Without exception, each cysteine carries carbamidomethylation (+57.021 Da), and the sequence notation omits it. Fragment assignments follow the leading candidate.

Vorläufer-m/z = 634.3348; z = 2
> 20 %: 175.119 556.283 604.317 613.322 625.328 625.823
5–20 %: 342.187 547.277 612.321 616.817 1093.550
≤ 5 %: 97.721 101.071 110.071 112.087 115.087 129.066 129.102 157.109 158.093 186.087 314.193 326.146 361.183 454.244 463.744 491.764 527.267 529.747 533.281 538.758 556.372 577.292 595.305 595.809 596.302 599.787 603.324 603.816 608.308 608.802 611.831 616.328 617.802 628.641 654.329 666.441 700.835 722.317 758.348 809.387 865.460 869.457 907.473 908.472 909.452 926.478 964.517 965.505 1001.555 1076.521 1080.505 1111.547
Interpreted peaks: y_1 (175.119) | y_3 (361.183) | y_8 (869.457) | y_9 (926.478) | y_9(2+) (463.744) | b_2 (186.087) | b_3 (342.187) | b_7 (654.329) | b_9(2+) (454.244) | b_11 (1093.550) | b_11(2+) (547.277) | y_1-18 (157.109) | y_9-18 (908.472) | y_9-17 (909.452) | y_10-17(2+) (533.281) | b_11-17 (1076.521) | b_11-17(2+) (538.758) | a_2 (158.093) | a_3 (314.193) | parent-18(2+) (625.328) | parent-17(2+) (625.823) | Q immonium (101.071) | R-17 immonium (112.087)
Hits:
1) GQRGPTGPRGER - 99%
Modifications: none; Molecular formula: C50H86N22O17; Theoretical neutral mass: 1266.6541 Da; Precursor error: +0.7 ppm; Cleavages seen: 6 of 11; Organism: Homo sapiens; Neutral mass: 1266.655 Da

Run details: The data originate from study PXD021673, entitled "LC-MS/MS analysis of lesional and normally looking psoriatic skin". The biological source of the sample is Homo sapiens. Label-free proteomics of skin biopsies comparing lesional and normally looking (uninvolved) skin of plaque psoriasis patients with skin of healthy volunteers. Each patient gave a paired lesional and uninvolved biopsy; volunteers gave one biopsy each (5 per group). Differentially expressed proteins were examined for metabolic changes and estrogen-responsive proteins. Sample conditions: material: healthy skin; clinical group: healthy volunteer. The peptides come from proteins digested with trypsin. Mass spectrometer Q Exactive, fragmentation HCD.